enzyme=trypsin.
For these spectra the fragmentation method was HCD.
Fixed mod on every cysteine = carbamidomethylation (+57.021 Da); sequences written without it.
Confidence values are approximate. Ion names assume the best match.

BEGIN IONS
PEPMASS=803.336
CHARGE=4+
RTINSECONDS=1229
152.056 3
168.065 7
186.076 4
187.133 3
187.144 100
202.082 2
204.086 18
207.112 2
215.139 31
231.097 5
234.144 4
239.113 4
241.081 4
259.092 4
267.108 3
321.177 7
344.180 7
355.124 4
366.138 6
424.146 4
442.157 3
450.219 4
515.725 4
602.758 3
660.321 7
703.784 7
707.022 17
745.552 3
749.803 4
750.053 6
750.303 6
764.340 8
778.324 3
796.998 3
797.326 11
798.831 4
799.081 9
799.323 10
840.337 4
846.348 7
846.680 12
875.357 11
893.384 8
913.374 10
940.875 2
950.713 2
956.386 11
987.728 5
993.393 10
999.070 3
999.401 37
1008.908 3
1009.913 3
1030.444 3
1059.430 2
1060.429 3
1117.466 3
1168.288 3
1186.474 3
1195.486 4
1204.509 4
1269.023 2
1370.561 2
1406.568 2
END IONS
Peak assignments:
234.14: y2 +SK
321.18: y3 +S
450.22: y4 +E
764.34: y7 +GQE
893.38: y8 +E
1030.44: y9 +H
515.73: y9++
1117.47: y10 +S
1204.51: y11 +S
602.76: y11++
1406.57: y13 +SD
703.78: y13++
840.34: y16++ +ASN(+0.98)
1008.91: y19++ +HEA
1059.43: y20++ +T
778.32: y22+++ +SQ
1195.49: y23++ +G
797.33: y23+++
1269.02: y24++ +F
846.35: y24+++
875.36: y25+++ +S
913.37: y26+++ +N
956.39: y27+++ +E
999.40: y28+++ +E
749.80: y28++++
215.14: b2 +TI
344.18: b3 +E
187.14: a2
798.83: prec-H2O++++
799.08: prec-NH3++++
202.08: internal NS
231.10: internal EE-CO
239.11: internal TH
241.08: internal EE-H2O
259.09: internal EE
267.11: internal HE
750.05: y28++++ isotope
750.30: y28++++ 2nd isotope
846.68: y24+++ isotope
Possible sequences:
1. TIEENSFGSQTHEAASN(+0.98)SDSSHEGQEESSK | good
Modified residues: deamidation on N17; Cleavages seen: 19 of 29; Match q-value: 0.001